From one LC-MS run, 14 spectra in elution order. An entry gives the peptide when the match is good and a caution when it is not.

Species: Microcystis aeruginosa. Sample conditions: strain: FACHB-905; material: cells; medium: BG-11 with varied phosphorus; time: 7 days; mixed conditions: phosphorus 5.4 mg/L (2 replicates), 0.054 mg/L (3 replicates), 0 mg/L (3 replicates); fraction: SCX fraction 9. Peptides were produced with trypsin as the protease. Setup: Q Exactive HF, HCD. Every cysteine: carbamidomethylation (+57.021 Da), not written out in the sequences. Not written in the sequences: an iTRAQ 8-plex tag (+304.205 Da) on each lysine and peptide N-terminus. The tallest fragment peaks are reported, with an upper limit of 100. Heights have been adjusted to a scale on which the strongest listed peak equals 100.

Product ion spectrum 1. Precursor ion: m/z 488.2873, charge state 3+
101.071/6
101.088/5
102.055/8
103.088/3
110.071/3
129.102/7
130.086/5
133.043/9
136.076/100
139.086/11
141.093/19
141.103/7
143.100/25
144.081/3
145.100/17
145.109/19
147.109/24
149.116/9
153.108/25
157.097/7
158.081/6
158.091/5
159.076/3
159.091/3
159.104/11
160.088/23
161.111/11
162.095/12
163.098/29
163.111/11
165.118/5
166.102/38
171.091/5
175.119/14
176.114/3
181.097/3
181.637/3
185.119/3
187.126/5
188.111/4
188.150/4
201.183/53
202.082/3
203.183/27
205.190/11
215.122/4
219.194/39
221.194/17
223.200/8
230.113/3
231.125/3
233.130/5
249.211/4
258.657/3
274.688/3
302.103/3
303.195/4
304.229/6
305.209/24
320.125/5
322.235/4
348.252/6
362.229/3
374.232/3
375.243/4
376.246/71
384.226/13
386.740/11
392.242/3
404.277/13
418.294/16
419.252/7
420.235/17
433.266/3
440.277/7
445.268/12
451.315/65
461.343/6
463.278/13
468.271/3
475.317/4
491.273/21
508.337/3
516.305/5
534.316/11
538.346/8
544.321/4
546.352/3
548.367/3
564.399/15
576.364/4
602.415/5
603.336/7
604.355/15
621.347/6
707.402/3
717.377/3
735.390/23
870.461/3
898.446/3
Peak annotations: 136.076 [immonium Y], 376.246 [b1], 451.315 [y1], 305.209 [whole tag], 735.390 [b5], 564.399 [y2], 463.278 [b2], 445.268 [b2-H2O], 534.316 [b3], 603.336 [b4-H2O], 348.252 [a1], 621.347 [b4], 516.305 [b3-H2O], 898.446 [b6], 717.377 [b5-H2O], 870.461 [a6]
Sequences that fit:
  ASASNYLK as its M+1 isotope	confident
Protein match: Arginine biosynthesis bifunctional protein ArgJ (argJ, B0JYC7)

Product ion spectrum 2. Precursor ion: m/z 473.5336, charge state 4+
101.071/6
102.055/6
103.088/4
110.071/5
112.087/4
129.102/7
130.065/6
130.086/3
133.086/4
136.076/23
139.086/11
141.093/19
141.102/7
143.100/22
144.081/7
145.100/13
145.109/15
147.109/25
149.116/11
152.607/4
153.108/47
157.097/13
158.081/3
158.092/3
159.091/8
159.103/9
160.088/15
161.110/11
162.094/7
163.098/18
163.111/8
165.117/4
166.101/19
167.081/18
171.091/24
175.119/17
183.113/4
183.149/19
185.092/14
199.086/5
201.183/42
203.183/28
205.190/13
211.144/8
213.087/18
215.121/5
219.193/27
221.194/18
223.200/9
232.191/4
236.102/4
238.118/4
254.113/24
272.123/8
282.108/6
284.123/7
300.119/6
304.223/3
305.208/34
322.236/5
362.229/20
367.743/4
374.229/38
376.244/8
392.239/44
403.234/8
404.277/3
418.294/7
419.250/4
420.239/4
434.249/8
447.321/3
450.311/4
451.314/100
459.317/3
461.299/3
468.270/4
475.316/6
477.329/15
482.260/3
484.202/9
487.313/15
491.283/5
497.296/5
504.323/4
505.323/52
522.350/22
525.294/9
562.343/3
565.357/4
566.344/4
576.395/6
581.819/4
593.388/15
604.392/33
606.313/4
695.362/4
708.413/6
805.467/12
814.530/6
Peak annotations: 451.314 [y1], 505.323 [b2], 392.239 [b1], 305.208 [whole tag], 604.392 [b3], 254.113 [int(PSS-H2O)], 522.350 [y2], 593.388 [y3], 477.329 [a2], 487.313 [b2-H2O], 805.467 [y5], 484.202 [int(PSSPD)], 272.123 [int(PSS)], 403.234 [y5++], 284.123 [int(PDA)], 814.530 [b5], 708.413 [y4], 576.395 [a3], 482.260 [int(PLPSS)]
Sequences that fit:
  SIVPLPSSPDAAK as its M+1 isotope	confident
Protein match: Uncharacterized protein (MAE_52610, B0JY45)

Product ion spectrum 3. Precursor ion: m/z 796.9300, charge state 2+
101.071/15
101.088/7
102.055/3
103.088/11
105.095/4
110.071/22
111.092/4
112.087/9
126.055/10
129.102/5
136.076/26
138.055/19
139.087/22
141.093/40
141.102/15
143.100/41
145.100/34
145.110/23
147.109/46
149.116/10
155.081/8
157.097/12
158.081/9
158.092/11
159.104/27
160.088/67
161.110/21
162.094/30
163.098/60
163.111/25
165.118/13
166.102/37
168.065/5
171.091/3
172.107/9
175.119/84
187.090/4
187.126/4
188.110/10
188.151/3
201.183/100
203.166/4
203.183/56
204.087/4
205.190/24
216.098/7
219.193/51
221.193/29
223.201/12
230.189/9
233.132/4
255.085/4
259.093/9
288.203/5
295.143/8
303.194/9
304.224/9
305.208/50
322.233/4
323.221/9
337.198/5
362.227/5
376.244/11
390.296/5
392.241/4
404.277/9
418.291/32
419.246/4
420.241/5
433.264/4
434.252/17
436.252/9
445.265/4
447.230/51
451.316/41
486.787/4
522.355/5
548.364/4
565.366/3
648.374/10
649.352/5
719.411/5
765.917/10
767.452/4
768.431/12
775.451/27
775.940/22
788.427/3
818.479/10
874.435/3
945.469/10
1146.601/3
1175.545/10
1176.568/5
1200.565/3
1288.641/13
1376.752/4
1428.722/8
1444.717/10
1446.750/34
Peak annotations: 175.119 [y1], 447.230 [y4], 305.208 [whole tag], 418.291 [b1], 101.071 [immonium Q], 158.092 [y1-NH3], 1175.545 [y12], 648.374 [b3], 945.469 [y10], 818.479 [b5], 390.296 [a1], 719.411 [b4], 788.427 [p-NH3++], 1146.601 [b9], 874.435 [y9]
Sequences that fit:
  LTEAVAAADSQGR	tentative

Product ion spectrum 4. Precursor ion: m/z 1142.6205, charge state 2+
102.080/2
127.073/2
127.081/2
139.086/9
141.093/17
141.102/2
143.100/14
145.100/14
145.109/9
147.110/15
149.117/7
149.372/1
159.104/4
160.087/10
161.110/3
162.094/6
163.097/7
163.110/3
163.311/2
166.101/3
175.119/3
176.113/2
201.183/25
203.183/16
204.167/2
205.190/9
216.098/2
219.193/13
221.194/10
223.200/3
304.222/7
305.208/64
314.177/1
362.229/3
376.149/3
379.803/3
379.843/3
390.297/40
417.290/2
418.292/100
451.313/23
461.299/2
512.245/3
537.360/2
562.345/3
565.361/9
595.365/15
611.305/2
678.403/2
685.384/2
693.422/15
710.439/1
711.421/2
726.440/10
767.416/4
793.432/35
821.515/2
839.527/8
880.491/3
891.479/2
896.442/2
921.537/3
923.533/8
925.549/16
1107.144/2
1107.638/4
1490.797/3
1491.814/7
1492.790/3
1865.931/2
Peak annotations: 418.292 [b1], 305.208 [whole tag], 390.297 [a1], 793.432 [b4], 451.313 [y1], 595.365 [y3], 767.416 [y5], 1490.797 [y12], 376.149 [int(PYD)], 880.491 [y6], 678.403 [b3], 1865.931 [y15], 611.305 [int(PASQQV)]
Sequences that fit:
  IPYDPASQQVLGDGSK as its M+1 isotope	confident
Protein match: Cytochrome f (petA, B0JXB8)

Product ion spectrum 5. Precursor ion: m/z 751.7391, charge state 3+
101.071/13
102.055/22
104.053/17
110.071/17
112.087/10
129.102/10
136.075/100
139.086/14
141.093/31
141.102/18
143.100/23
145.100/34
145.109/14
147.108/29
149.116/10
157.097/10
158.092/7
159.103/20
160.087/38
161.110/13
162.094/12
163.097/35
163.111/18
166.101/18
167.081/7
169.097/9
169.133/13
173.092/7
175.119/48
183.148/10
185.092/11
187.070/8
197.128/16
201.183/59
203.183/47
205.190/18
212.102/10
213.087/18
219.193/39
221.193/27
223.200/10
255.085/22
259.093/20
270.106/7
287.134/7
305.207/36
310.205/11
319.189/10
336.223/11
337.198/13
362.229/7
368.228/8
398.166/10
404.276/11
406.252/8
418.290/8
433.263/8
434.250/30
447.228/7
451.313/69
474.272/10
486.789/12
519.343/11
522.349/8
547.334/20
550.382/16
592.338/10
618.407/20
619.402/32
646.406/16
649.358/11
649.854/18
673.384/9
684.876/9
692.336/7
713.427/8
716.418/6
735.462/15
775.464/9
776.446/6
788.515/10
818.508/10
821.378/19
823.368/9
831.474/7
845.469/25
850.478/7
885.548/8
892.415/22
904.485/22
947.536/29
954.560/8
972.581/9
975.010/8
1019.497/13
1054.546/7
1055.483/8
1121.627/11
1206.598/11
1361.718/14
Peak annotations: 451.313 [y1], 305.207 [whole tag], 434.250 [b1], 947.536 [y6], 904.485 [b5], 102.055 [immonium E], 618.407 [a3], 547.334 [b2], 104.053 [immonium M], 550.382 [y2], 646.406 [b3], 735.462 [y4], 101.071 [immonium Q], 1206.598 [b9], 519.343 [a2], 474.272 [y6++], 406.252 [a1], 368.228 [y4++], 850.478 [y5]
Sequences that fit:
  EIVEEMGGGVPDGQVK as its M+1 isotope	confident
Protein match: Bidirectional hydrogenase diaphorase subunit (hoxF, B0JFG9)

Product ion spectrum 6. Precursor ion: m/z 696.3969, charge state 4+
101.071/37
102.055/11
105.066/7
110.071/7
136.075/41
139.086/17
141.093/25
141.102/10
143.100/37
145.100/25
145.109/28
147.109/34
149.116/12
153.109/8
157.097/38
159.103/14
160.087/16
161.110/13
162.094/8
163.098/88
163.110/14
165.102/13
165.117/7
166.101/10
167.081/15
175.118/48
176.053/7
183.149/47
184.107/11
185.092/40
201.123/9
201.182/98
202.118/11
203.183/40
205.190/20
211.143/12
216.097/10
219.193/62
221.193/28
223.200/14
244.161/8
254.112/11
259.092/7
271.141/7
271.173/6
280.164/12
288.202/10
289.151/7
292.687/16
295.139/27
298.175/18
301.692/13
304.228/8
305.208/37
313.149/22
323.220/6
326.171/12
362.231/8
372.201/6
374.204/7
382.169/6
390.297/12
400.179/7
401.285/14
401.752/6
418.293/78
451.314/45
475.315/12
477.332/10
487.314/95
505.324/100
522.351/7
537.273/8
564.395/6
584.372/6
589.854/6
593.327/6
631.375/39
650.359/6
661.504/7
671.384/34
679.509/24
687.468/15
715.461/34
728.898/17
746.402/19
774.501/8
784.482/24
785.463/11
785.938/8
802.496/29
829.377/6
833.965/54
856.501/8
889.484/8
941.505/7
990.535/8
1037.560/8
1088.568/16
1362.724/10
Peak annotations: 505.324 [b2], 487.314 [b2-H2O], 418.293 [b1], 833.965 [y11++], 175.118 [y1], 136.075 [immonium Y], 631.375 [y5], 101.071 [immonium Q], 715.461 [b4], 671.384 [y8++], 802.496 [b5], 295.139 [int(PSQ-H2O)], 784.482 [b5-H2O], 313.149 [int(PSQ)], 746.402 [y6], 298.175 [int(SPI)], 728.898 [y9++], 687.468 [a4], 401.285 [y3], 326.171 [int(PID)], 390.297 [a1], 280.164 [int(SPI-H2O)], 102.055 [immonium E], 288.202 [y2], 477.332 [a2], 774.501 [a5], 889.484 [y12-NH3++], 400.179 [int(SPSQ)], 941.505 [y13++], 584.372 [b3-H2O], 589.854 [y7++], 271.173 [y2-NH3]
Sequences that fit:
  LSPISPSQPIDYKDTELLR as its M+2 isotope	confident
Protein match: Small ribosomal subunit protein bS18 (rpsR, B0JVN4)

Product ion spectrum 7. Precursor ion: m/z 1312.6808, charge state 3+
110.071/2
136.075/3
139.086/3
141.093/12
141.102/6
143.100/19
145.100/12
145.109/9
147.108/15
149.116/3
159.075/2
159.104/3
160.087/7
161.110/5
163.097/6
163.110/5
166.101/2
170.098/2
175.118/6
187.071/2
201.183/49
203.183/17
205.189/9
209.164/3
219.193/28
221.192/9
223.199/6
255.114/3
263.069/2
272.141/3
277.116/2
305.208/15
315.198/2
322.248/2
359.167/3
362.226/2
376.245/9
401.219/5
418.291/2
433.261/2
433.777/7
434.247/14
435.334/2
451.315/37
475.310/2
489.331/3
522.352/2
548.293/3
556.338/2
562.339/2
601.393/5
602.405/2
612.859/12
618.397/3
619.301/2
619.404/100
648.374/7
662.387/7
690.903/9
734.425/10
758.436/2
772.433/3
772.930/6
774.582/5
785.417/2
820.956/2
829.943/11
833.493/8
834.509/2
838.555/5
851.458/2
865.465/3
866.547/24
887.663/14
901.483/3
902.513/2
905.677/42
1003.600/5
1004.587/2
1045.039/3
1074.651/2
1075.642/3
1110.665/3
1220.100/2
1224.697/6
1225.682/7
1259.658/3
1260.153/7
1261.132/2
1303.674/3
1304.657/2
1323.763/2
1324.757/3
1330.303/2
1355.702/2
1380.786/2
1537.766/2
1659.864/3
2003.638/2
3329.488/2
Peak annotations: 619.404 [y3], 451.315 [y1], 866.547 [b2], 305.208 [whole tag], 434.247 [b1], 612.859 [b5++], 829.943 [b9++], 734.425 [y4], 690.903 [b7++], 833.493 [y5], 662.387 [b6++], 433.777 [b2++], 1224.697 [b5], 772.930 [b8++ iso1], 838.555 [a2], 601.393 [y3-H2O], 1003.600 [y7], 136.075 [immonium Y], 865.465 [b10++], 772.433 [b8++], 1324.757 [b6 iso1], 359.167 [int(PFN)], 1110.665 [b4], 1380.786 [b7], 1323.763 [b6], 522.352 [y2], 1074.651 [y8]
Sequences that fit:
  EKPFNVGYN[Deamidated]AATGEFSDM[Oxidation]FEAGIVDPAK as its M+2 isotope	fairly confident
Protein match: Chaperonin GroEL (groEL1, B0JUI2)

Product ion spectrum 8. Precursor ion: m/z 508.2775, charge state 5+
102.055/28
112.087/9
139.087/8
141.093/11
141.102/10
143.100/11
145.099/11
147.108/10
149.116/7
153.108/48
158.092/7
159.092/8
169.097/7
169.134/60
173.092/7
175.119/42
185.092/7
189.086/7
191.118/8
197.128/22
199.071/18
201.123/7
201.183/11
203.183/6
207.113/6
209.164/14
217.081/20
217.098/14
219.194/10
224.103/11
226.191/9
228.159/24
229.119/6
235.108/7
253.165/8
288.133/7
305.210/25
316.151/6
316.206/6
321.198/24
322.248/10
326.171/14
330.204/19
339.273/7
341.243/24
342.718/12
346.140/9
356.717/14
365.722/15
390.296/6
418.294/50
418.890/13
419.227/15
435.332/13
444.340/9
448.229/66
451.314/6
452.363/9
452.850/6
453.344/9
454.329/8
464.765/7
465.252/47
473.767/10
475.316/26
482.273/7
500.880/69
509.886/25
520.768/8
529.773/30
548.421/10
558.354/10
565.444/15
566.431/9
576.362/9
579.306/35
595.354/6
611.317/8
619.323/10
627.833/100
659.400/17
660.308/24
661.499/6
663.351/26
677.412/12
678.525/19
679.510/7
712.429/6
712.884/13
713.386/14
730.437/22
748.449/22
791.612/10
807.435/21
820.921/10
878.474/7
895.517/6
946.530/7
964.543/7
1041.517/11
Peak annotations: 627.833 [y10++], 448.229 [y3], 418.294 [b1], 465.252 [y7++], 175.119 [y1], 579.306 [y9++], 529.773 [y8++], 102.055 [immonium E], 663.351 [y11++], 475.316 [b2], 305.210 [whole tag], 660.308 [y5], 748.449 [b5], 730.437 [b5-H2O], 659.400 [b4-H2O], 419.227 [y10+++ iso1], 713.386 [y12++ iso1], 326.171 [int(PVE)], 712.884 [y12++], 418.890 [y10+++], 677.412 [b4], 1041.517 [y8-NH3], 619.323 [y10-NH3++], 820.921 [y14++], 558.354 [b3-H2O], 112.087 [immonium R-NH3], 576.362 [b3], 159.092 [immonium W], 520.768 [y8-H2O++], 482.273 [int(LRPD)], 964.543 [b7-H2O], 158.092 [y1-NH3], 595.354 [int(PVELR)], 390.296 [a1], 316.151 [int(SEV)], 895.517 [b6]
Sequences that fit:
  LGTTAFSEVAPVELRPDWSR as its M+2 isotope	confident
Protein match: Phycobilisome rod linker polypeptide (cpcC1, B0JHB8)

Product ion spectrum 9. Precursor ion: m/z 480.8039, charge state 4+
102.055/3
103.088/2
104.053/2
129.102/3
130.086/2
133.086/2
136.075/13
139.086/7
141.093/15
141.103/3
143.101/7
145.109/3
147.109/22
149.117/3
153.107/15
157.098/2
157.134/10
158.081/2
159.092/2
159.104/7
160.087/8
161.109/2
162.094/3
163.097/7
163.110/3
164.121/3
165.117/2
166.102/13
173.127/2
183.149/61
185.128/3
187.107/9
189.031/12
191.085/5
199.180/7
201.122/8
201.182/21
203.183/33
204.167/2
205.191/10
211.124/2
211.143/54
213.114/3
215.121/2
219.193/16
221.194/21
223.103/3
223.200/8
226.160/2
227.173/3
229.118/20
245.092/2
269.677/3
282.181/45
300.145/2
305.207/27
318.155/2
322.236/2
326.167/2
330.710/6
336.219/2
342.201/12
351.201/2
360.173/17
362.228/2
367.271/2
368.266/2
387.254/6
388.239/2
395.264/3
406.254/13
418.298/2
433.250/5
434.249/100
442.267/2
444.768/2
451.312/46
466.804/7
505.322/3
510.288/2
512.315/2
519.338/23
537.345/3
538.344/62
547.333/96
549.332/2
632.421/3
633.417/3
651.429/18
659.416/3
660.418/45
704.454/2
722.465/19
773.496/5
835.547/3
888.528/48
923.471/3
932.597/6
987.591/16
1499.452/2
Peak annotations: 434.249 [b1], 547.333 [b2], 538.344 [y2], 183.149 [int(PL-CO)], 211.143 [int(PL)], 888.528 [b5], 451.312 [y1], 660.418 [b3], 282.181 [int(PLA)], 305.207 [whole tag], 519.338 [a2], 229.118 [int(ID)], 722.465 [y4], 651.429 [y3], 987.591 [b6], 406.254 [a1], 342.201 [int(IID)], 157.134 [int(LA-CO)], 201.122 [int(LS)], 466.804 [y6++], 199.180 [int(II-CO)], 932.597 [y6], 773.496 [b4], 395.264 [int(PLAL)], 632.421 [a3], 835.547 [y5], 633.417 [y3-H2O], 102.055 [immonium E], 269.677 [y2++], 227.173 [int(II)], 185.128 [int(LA)], 226.160 [y1++], 704.454 [y4-H2O], 173.127 [int(LS-CO)]
Sequences that fit:
  EIIIDVPLALSK as its M+1 isotope	confident
Protein match: Photosystem I reaction center subunit III (psaF, B0JUV3)

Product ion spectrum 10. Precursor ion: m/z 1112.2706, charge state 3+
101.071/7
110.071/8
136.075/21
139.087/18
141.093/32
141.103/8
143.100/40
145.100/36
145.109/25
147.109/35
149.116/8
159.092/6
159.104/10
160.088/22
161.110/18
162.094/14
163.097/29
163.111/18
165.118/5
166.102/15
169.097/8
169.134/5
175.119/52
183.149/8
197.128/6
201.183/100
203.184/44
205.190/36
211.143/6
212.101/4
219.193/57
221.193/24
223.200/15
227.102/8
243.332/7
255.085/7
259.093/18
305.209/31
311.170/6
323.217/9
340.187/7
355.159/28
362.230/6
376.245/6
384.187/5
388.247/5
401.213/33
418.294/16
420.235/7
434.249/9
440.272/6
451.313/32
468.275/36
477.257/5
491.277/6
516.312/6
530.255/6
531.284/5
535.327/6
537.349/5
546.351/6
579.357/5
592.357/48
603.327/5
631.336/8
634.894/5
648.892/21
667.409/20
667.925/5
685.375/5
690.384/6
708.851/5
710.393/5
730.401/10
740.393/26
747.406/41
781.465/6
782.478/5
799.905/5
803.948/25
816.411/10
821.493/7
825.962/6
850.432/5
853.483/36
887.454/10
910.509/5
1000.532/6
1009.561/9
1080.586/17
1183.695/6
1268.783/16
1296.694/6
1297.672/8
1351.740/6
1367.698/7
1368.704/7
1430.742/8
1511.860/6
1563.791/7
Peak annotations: 175.119 [y1], 747.406 [b7++], 468.275 [b1], 853.483 [y7], 401.213 [y3], 305.209 [whole tag], 740.393 [y6], 803.948 [b8++], 136.075 [immonium Y], 1080.586 [y10], 730.401 [b3], 1009.561 [y9], 631.336 [b2], 1368.704 [y13 iso1], 1367.698 [y13], 340.187 [int(PIE)], 1351.740 [y22++], 1296.694 [y12], 440.272 [a1], 530.255 [y4], 384.187 [y3-NH3]
Sequences that fit:
  YYVTKDDLVIM[Oxidation]ASEAGVLPIEPER as its M+2 isotope	confident
Protein match: NADH-dependent glutamate synthase large subunit (gltB, B0JQB9)

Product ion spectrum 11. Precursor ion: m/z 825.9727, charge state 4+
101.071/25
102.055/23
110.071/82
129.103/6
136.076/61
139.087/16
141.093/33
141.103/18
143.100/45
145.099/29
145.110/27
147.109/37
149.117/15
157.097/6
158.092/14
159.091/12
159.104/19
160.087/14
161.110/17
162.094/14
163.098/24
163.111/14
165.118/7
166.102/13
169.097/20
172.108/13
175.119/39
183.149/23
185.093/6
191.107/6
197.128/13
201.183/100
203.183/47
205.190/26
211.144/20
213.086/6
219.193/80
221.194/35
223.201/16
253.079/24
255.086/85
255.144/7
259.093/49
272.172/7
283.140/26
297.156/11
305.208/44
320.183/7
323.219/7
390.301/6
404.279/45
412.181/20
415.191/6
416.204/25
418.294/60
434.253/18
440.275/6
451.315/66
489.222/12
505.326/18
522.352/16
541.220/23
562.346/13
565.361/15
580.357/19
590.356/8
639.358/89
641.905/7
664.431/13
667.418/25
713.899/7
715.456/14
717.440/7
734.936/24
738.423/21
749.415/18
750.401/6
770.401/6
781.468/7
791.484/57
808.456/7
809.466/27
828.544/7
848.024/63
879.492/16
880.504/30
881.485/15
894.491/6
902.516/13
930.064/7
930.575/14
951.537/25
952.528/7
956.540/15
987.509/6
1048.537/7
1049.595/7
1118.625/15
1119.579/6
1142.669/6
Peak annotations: 639.358 [y6], 848.024 [b9++], 791.484 [b8++], 404.279 [b1], 175.119 [y1], 880.504 [y9], 809.466 [y8], 283.140 [int(PGQ)], 101.071 [immonium Q], 951.537 [y10], 734.936 [b7++], 102.055 [immonium E], 738.423 [y7], 412.181 [int(PGQE)], 158.092 [y1-NH3], 172.108 [y3++], 159.091 [immonium W], 297.156 [int(PAQ)], 590.356 [b2], 320.183 [y6++], 641.905 [b5++], 255.144 [y2-NH3], 272.172 [y2]
Sequences that fit:
  VWIFKGEIIPGQEEIAAAVPAQAPR as its M+2 isotope	leaning
  VWIFKGEIIPGQ[Deamidated]EEIAAAVPAQAPR as its M+1 isotope	doubtful
The extra dalton could be deamidation or an isotope peak.
Protein match: Small ribosomal subunit protein uS3 (rpsC, B0JHZ7)

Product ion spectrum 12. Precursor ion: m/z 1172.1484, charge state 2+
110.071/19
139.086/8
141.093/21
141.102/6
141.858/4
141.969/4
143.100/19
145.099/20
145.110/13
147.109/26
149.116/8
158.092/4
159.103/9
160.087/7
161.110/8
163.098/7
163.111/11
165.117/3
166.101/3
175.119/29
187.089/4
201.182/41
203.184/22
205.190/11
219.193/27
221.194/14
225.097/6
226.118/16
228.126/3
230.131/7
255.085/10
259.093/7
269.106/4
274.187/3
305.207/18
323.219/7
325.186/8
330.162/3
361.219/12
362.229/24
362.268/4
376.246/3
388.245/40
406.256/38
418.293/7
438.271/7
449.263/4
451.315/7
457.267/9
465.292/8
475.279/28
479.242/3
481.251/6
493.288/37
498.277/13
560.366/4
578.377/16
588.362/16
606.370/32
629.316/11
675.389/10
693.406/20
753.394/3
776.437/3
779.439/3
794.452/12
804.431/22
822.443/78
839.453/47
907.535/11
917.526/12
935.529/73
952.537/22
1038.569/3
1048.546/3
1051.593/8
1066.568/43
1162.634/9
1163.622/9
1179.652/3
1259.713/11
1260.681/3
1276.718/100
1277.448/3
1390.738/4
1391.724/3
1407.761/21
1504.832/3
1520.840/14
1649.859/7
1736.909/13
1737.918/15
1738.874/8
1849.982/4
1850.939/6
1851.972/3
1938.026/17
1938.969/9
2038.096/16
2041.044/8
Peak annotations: none made
Sequences that fit: not identified

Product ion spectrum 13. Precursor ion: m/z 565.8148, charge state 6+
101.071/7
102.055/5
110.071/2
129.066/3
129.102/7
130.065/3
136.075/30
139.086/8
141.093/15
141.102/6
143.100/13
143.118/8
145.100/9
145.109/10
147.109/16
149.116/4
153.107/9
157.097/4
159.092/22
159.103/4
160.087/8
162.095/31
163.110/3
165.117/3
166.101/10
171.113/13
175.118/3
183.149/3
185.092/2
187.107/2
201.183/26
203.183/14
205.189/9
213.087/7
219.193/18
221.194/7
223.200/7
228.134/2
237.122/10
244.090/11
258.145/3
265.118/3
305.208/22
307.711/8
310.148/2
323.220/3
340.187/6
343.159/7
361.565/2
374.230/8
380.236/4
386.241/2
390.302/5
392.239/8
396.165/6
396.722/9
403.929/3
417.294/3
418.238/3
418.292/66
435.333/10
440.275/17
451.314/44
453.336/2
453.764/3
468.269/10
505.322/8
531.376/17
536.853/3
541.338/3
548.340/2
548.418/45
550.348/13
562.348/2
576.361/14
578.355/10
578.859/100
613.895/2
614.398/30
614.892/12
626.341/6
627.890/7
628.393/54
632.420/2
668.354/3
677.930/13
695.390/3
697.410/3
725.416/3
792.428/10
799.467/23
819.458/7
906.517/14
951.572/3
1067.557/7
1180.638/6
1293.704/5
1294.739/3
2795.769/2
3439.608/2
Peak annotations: 451.314 [y1], 136.075 [immonium Y], 305.208 [whole tag], 159.092 [immonium W], 576.361 [b3], 792.428 [y4], 396.722 [y4++], 392.239 [b1], 505.322 [b2], 819.458 [b5], 101.071 [immonium Q], 626.341 [y8-NH3++], 102.055 [immonium E], 695.390 [y3], 562.348 [y2-H2O], 110.071 [immonium H]
Sequences that fit:
  SIAWGIAQQLHQAGANIGVTYLPDEK as its M+1 isotope	leaning
  SIAWGIAQQLHQAGAN[Deamidated]IGVTYLPDEK	doubtful
The extra dalton could be deamidation or an isotope peak.

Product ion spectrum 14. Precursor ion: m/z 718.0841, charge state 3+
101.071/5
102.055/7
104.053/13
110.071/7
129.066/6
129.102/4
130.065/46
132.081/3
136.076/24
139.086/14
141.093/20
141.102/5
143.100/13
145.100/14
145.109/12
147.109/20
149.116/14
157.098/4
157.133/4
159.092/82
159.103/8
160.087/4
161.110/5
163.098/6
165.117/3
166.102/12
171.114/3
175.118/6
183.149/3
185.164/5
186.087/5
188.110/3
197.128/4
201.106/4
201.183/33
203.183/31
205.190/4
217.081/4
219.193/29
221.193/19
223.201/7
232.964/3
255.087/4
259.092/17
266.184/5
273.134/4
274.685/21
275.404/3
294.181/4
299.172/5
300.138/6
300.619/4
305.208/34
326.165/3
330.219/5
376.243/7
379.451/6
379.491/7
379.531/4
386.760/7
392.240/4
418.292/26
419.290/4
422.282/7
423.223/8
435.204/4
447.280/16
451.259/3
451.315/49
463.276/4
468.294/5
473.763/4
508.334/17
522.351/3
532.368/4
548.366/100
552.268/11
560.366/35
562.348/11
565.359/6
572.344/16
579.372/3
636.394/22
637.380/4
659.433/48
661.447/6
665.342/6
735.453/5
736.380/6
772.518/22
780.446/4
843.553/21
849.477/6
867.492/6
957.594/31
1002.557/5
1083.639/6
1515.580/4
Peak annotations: 548.366 [y2], 159.092 [immonium W], 451.315 [y1], 659.433 [b4], 560.366 [b3], 305.208 [whole tag], 957.594 [b7], 772.518 [b5], 274.685 [y2++], 843.553 [b6], 447.280 [b2], 104.053 [immonium M], 102.055 [immonium E], 376.243 [b1], 661.447 [y3], 419.290 [a2], 532.368 [a3]
Sequences that fit:
  AALVLANWSEMLPK as its M+1 isotope	confident
Protein match: NADH-dependent glutamate synthase large subunit (gltB, B0JQB9)